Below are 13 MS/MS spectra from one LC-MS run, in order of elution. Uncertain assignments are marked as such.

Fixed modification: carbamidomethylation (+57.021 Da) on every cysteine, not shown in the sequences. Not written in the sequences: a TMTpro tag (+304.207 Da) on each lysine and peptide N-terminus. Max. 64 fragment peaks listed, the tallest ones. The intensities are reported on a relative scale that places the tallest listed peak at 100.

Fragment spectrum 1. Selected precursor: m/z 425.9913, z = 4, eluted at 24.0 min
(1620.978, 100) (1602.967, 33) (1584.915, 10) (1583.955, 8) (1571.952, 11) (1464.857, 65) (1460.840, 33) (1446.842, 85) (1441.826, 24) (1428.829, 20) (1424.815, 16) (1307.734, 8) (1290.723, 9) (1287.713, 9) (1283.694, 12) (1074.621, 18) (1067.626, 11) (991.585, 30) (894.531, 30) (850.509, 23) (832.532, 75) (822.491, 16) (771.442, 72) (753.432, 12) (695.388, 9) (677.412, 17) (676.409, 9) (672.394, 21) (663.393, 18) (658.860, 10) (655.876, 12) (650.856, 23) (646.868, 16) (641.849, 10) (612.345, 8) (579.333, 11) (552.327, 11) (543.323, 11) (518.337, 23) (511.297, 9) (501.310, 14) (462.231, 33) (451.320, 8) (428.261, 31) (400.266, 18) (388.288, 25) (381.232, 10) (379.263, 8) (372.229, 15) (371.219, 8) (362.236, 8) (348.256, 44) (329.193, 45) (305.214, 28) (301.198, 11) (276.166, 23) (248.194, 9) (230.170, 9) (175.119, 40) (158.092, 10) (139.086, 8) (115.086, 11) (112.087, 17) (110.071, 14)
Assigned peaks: {"112.087": "imm. R-NH3", "158.092": "y1-NH3", "175.119": "y1", "305.214": "tag ion", "362.236": "b1", "501.310": "b2-NH3", "518.337": "b2", "543.323": "y7-H3PO4²⁺", "771.442": "b5-H3PO4", "832.532": "y4", "1428.829": "b8-H3PO4"}
Suggested sequence: GRPSS(+79.97)PQKR
Estimated probability: 85%
Other contenders: GRPS(+79.97)SPQKR (15%)

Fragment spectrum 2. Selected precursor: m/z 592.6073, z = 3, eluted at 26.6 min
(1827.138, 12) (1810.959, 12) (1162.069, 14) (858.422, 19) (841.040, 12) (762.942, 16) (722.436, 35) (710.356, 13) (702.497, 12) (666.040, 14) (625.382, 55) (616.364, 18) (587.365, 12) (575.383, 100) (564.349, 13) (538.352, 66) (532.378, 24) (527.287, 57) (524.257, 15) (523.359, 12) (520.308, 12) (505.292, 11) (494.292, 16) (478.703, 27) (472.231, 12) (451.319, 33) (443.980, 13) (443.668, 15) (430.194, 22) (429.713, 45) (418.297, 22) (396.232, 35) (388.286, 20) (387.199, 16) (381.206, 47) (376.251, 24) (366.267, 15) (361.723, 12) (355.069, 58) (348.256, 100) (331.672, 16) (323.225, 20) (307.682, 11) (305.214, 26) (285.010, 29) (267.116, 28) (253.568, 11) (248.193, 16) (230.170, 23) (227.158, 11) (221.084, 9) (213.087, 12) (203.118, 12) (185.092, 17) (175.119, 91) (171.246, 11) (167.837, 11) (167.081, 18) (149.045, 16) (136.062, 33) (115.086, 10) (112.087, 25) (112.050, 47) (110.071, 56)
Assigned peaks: {"305.214": "tag ion", "348.256": "a1", "361.723": "y4²⁺", "376.251": "b1", "396.232": "y5-H3PO4²⁺", "451.319": "y1", "538.352": "y2", "625.382": "y3", "722.436": "y4"}
Suggested sequence: AT(+79.97)TDNS(+79.97)PSSK
Estimated probability: 50%
Other contenders: ATT(+79.97)DNS(+79.97)PSSK (45%); AT(+79.97)T(+79.97)DNSPSSK (5%)

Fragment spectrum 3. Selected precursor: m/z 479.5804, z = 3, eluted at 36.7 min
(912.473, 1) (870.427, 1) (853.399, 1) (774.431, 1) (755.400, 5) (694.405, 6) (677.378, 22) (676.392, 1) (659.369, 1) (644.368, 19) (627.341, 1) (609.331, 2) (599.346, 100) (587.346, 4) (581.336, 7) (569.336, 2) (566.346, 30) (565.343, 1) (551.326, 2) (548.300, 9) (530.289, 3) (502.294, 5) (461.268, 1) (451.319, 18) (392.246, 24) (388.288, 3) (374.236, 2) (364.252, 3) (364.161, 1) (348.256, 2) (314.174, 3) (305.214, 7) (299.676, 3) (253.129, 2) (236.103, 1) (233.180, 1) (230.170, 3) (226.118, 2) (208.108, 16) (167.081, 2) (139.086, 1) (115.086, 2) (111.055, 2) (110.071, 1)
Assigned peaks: {"305.214": "tag ion", "364.252": "a1", "392.246": "b1", "451.319": "y1", "461.268": "b2-H2O", "548.300": "b3-H3PO4", "566.346": "y2", "676.392": "y3-H2O", "677.378": "y3-NH3", "694.405": "y3", "774.431": "y4-NH3"}
Suggested sequence: SSS(+79.97)PQDK
Estimated probability: 55%
Other contenders: SS(+79.97)SPQDK (40%)

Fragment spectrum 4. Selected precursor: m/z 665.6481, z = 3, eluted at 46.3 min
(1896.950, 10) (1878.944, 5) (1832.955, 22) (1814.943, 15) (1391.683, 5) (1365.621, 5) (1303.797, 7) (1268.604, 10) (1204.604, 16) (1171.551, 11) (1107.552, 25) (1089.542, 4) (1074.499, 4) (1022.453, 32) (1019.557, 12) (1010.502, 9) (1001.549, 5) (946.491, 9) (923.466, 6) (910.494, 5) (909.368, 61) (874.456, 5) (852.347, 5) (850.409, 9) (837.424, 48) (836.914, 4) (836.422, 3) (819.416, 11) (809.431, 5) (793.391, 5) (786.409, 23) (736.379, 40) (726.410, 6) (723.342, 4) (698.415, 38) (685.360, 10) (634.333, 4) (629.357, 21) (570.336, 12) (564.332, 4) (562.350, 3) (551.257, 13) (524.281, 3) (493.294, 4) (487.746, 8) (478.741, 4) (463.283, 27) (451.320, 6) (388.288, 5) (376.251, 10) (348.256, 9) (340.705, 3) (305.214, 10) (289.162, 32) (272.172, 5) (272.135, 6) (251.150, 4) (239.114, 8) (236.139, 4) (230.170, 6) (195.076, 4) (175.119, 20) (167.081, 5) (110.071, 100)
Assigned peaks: {"110.071": "imm. H", "175.119": "y1", "289.162": "y5²⁺", "305.214": "tag ion", "348.256": "a1", "376.251": "b1", "463.283": "b2", "524.281": "b8-H3PO4²⁺", "570.336": "y6-CH4SO", "629.357": "b4-H3PO4", "634.333": "y6", "685.360": "y7-CH4SO", "726.410": "b5-H3PO4", "786.409": "y8-CH4SO", "850.409": "y8", "910.494": "b7-H3PO4", "923.466": "y9-CH4SO", "1010.502": "y10-CH4SO", "1074.499": "y10", "1107.552": "y11-CH4SO", "1171.551": "y11", "1204.604": "y12-CH4SO", "1268.604": "y12", "1391.683": "b12-H3PO4"}
Suggested sequence: ASPS(+79.97)PPSHTDGAM(+15.99)LAR
Estimated probability: 99%

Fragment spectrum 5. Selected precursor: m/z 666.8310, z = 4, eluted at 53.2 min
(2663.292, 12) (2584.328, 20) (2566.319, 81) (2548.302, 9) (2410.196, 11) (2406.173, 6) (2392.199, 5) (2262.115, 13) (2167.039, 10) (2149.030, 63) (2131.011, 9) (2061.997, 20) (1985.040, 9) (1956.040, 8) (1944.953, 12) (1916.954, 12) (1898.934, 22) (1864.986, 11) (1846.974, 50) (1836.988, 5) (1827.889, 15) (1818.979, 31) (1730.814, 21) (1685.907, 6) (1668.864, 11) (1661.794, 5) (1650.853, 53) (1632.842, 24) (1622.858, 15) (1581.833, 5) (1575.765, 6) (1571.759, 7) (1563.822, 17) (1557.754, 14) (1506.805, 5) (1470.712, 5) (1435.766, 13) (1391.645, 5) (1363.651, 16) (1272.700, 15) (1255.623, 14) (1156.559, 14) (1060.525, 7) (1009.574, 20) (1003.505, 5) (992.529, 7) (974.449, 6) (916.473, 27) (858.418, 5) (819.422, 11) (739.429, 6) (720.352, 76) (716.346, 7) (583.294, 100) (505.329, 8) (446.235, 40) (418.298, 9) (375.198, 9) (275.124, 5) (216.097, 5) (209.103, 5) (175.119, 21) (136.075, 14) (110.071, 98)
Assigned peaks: {"110.071": "imm. H", "136.075": "imm. Y", "175.119": "y1", "209.103": "int. HA", "216.097": "int. AGS", "275.124": "int. HH", "375.198": "y3", "418.298": "b1", "446.235": "y4", "505.329": "b2", "583.294": "y5", "720.352": "y6", "739.429": "b4", "819.422": "y7", "916.473": "y8", "1003.505": "y9", "1009.574": "b7", "1060.525": "y10", "1272.700": "b10-H3PO4", "1363.651": "y13-H3PO4", "1435.766": "b11-H3PO4", "1506.805": "b12-H3PO4", "1557.754": "y15-H3PO4", "1563.822": "b13-H3PO4", "1650.853": "b14-H3PO4", "1661.794": "b13", "1730.814": "b14-H2O", "1846.974": "b16-H3PO4", "1898.934": "y19-H3PO4", "1916.954": "a16", "1944.953": "b16", "2061.997": "y20-H3PO4", "2149.030": "y21-H3PO4", "2392.199": "b21-H3PO4"}
Suggested sequence: LSYAGGRPPS(+79.97)YAGSPVHHAAER
Estimated probability: 98%

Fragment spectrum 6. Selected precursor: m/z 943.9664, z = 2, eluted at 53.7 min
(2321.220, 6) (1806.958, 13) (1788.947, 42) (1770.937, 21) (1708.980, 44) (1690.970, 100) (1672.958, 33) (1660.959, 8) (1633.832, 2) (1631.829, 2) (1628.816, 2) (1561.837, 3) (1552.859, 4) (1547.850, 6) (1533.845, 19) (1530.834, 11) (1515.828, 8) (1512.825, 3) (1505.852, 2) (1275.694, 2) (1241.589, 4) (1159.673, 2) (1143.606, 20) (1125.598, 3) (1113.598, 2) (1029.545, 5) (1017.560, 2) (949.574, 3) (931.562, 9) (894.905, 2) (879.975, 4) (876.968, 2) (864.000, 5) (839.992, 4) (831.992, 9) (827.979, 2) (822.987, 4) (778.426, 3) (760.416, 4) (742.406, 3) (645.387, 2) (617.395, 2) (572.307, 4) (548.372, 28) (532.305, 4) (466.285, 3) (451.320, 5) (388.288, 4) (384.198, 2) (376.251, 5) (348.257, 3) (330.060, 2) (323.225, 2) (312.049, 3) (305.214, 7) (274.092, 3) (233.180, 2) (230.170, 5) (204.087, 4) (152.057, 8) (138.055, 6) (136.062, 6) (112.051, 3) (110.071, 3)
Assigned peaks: {"305.214": "tag ion", "348.257": "a1", "376.251": "b1", "451.320": "y1", "466.285": "y6-H3PO4²⁺", "532.305": "b3-H3PO4", "548.372": "y2", "617.395": "y3-H3PO4", "645.387": "b4-H3PO4", "760.416": "b5-H3PO4", "931.562": "y6-H3PO4", "1017.560": "b7-H3PO4", "1029.545": "y6", "1159.673": "y8-H3PO4", "1241.589": "b9-H3PO4"}
Suggested sequence: ASS(+79.97)LDTRGS(+79.97)PK
Estimated probability: 45%
Other contenders: AS(+79.97)SLDTRGS(+79.97)PK (40%)

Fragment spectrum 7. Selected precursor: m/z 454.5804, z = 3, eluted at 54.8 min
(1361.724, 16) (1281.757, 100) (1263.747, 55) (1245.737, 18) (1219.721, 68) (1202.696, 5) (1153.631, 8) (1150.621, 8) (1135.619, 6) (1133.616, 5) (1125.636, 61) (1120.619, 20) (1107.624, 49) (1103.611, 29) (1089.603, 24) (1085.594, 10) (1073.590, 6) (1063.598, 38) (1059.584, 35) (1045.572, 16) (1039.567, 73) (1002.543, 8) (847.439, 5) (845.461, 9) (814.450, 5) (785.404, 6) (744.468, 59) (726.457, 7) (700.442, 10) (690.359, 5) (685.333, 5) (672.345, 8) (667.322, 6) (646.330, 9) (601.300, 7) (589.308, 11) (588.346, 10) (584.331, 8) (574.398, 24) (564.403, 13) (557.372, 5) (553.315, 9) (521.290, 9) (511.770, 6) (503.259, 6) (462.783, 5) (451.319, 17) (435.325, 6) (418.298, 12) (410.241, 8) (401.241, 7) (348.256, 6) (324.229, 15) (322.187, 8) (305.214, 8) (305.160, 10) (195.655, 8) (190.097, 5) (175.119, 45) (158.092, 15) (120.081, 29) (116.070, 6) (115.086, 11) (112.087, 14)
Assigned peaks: {"112.087": "imm. R-NH3", "120.081": "imm. F", "158.092": "y1-NH3", "175.119": "y1", "305.160": "y2-NH3", "305.214": "tag ion", "322.187": "y2", "418.298": "b1", "503.259": "y4-NH3", "511.770": "b6-H2O²⁺", "557.372": "b2-NH3", "574.398": "b2", "589.308": "y5-H3PO4", "690.359": "y6-H3PO4", "744.468": "b4-H3PO4", "1361.724": "prec"}
Suggested sequence: IRTS(+79.97)PTFR
Estimated probability: 90%

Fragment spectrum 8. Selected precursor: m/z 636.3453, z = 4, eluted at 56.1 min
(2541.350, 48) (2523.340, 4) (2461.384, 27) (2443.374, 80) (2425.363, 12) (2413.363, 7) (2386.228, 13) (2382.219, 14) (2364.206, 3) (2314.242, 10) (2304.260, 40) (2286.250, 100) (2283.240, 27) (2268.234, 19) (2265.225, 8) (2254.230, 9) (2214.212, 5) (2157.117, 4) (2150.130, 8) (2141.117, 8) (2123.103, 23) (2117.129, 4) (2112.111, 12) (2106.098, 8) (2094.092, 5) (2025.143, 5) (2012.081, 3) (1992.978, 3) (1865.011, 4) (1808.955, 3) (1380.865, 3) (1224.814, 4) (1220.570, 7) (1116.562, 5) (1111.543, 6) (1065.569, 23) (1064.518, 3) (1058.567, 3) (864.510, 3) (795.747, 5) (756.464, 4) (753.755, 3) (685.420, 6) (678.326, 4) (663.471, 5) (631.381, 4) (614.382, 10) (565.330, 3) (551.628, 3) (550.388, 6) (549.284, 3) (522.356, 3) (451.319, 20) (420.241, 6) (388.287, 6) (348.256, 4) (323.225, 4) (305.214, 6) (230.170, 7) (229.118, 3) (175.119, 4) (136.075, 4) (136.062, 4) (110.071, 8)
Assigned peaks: {"305.214": "tag ion", "420.241": "b1", "451.319": "y1", "549.284": "b2", "550.388": "y2", "663.471": "y3", "678.326": "b3", "1064.518": "b6", "1220.570": "b8-H3PO4", "1224.814": "y5", "1380.865": "y7-H3PO4", "1992.978": "b11", "2025.143": "y12-H3PO4", "2106.098": "y12-NH3", "2123.103": "y12"}
Suggested sequence: DEETERSS(+79.97)KELVK
Estimated probability: 60%
Other contenders: DEETERS(+79.97)SKELVK (25%)

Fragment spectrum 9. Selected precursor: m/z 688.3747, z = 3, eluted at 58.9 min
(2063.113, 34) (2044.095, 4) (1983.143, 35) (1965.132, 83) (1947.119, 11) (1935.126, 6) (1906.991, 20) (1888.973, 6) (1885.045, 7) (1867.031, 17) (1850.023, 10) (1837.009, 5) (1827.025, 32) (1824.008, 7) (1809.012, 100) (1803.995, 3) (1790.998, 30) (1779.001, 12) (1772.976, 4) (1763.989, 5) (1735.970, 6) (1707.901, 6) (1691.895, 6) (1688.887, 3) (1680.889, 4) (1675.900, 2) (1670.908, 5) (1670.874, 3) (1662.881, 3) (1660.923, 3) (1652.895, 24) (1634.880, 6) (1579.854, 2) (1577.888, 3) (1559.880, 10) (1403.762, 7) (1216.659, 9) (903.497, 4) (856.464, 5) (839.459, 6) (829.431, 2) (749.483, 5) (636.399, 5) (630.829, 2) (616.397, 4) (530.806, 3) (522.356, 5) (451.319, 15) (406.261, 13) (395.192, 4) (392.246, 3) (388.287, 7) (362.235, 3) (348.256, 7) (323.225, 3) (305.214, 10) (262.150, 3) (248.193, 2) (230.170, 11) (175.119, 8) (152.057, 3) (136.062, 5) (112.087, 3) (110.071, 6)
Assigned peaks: {"112.087": "imm. R-NH3", "305.214": "tag ion", "406.261": "b1", "451.319": "y1", "522.356": "y2", "530.806": "b7²⁺", "616.397": "b3", "636.399": "y3", "749.483": "y4", "829.431": "y12²⁺", "1216.659": "b9-H3PO4", "1559.880": "y12-H3PO4", "2063.113": "prec"}
Suggested sequence: TPLSNSRSS(+79.97)LNAK
Estimated probability: 50%
Other contenders: TPLSNSRS(+79.97)SLNAK (30%); TPLS(+79.97)NSRSSLNAK (5%)

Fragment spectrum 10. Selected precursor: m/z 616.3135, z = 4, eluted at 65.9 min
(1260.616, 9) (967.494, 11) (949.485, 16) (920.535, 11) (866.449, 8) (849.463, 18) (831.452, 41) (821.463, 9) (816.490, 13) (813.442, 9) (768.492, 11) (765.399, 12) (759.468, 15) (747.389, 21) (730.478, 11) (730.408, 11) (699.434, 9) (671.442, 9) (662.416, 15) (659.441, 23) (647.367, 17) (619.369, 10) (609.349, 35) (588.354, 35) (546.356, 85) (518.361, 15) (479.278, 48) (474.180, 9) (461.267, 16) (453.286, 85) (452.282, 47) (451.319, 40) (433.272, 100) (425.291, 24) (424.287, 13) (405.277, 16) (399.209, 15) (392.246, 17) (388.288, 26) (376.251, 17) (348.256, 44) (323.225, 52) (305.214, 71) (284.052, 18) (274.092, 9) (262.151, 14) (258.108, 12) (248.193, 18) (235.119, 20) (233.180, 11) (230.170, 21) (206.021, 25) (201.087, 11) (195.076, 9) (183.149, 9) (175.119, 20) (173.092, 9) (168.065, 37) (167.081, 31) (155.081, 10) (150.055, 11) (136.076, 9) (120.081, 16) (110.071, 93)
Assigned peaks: {"110.071": "imm. H", "175.119": "y1", "262.151": "y2", "305.214": "tag ion", "399.209": "y3", "405.277": "a1", "433.272": "b1", "518.361": "a2", "546.356": "b2", "609.349": "y5", "659.441": "b3", "730.478": "b4", "765.399": "y7-H3PO4", "866.449": "y8-H3PO4", "967.494": "y9-H3PO4"}
Suggested sequence: QLLAEQVSSHTTSS(+79.97)PLHSR
Estimated probability: 85%
Other contenders: QLLAEQVSSHTTS(+79.97)SPLHSR (10%)

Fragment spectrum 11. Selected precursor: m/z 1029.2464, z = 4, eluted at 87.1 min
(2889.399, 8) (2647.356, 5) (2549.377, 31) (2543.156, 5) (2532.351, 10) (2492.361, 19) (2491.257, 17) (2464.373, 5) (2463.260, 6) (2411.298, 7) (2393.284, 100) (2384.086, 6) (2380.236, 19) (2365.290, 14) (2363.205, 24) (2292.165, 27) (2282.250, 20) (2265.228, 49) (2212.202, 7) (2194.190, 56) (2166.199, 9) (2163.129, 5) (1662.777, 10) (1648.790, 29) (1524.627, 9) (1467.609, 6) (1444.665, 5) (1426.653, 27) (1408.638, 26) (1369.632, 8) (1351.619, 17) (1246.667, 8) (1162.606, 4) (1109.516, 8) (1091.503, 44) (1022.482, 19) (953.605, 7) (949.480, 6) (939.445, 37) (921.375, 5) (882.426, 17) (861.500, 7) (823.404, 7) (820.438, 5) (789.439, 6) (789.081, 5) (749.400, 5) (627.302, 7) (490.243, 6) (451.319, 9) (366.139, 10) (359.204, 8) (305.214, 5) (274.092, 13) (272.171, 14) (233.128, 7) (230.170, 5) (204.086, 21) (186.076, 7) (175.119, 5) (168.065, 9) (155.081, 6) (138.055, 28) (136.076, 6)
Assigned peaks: {"136.076": "imm. Y", "155.081": "int. GP", "175.119": "y1", "272.171": "y2", "305.214": "tag ion", "359.204": "y3", "490.243": "y4", "627.302": "y5", "789.439": "b7²⁺", "882.426": "y8", "939.445": "y9", "953.605": "b3-H3PO4", "1022.482": "y10-H3PO4", "1109.516": "y11-H3PO4", "1369.632": "y13-H3PO4", "1426.653": "y14-H3PO4", "1467.609": "y13", "1524.627": "y14", "2163.129": "b13", "2194.190": "b14-H3PO4", "2265.228": "b15-H3PO4", "2292.165": "b14", "2363.205": "b15", "2393.284": "b16-H3PO4", "2463.260": "a16", "2491.257": "b16", "2492.361": "b17-H3PO4", "2549.377": "b18-H3PO4", "2647.356": "b18"}
Suggested sequence: KFS(+79.97)LQERPAGSCLEAQVGPYST(+79.97)GPASHMSPR
Estimated probability: 90%
Other contenders: KFS(+79.97)LQERPAGSCLEAQVGPYS(+79.97)TGPASHMSPR (5%)

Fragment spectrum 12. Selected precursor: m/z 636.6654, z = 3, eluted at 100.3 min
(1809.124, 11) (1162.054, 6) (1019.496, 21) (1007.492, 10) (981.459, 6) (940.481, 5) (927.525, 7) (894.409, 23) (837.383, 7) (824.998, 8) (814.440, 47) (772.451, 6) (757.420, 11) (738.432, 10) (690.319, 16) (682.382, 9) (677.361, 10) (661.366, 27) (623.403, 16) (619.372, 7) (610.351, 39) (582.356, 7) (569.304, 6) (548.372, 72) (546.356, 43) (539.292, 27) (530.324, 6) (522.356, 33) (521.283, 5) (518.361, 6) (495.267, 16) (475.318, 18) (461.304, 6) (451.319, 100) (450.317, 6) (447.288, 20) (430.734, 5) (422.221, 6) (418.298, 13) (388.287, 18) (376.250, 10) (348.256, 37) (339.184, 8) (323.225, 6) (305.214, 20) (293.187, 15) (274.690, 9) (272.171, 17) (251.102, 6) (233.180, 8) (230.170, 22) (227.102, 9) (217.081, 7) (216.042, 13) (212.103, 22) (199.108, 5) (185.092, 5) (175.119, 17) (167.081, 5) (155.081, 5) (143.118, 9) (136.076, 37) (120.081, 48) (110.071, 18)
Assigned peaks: {"120.081": "imm. F", "136.076": "imm. Y", "216.042": "imm. Y(ph)", "305.214": "tag ion", "348.256": "a1", "376.250": "b1", "447.288": "b2", "451.319": "y1", "522.356": "y2", "582.356": "a3", "610.351": "b3", "623.403": "y3", "738.432": "y4", "757.420": "b4", "814.440": "b5", "927.525": "b6", "981.459": "y5"}
Suggested sequence: AAYFGIY(+79.97)DTAK
Estimated probability: 98%

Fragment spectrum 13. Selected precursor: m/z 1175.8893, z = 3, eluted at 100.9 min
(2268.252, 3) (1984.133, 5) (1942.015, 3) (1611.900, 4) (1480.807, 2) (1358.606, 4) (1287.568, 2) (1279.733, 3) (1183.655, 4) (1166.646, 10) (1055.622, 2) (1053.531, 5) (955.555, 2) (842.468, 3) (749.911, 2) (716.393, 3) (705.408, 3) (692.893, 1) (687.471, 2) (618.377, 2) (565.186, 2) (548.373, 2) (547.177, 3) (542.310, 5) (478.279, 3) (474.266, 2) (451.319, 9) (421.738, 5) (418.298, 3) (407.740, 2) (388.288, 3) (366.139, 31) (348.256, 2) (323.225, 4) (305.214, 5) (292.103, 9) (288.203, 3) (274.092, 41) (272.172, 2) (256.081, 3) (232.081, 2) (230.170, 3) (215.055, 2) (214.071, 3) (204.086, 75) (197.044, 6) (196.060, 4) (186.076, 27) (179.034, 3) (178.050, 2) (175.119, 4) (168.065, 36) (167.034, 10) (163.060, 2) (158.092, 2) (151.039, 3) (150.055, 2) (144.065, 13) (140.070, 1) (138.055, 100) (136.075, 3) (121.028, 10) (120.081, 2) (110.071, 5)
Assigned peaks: {"110.071": "imm. H", "158.092": "y1-NH3", "175.119": "y1", "288.203": "y2", "305.214": "tag ion", "418.298": "b1", "421.738": "b5²⁺", "474.266": "y4", "478.279": "b6²⁺", "542.310": "b7²⁺", "618.377": "b3", "692.893": "b10²⁺", "705.408": "b4", "716.393": "y6", "749.911": "b11²⁺", "842.468": "b5", "955.555": "b6", "1166.646": "b8-H2O", "1279.733": "b9-H2O", "1287.568": "y11-H3PO4", "1358.606": "y12-H3PO4", "1480.807": "b11-H2O", "1611.900": "b12", "1942.015": "b15"}
Suggested sequence: IAESHLQTISNLSENQAS(+79.97)EEEDELGELR
Estimated probability: 90%

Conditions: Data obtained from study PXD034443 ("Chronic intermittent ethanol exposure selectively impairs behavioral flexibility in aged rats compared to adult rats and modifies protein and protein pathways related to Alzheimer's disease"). Sample from Rattus norvegicus. The digesting enzyme was trypsin. The instrument was Q Exactive HF.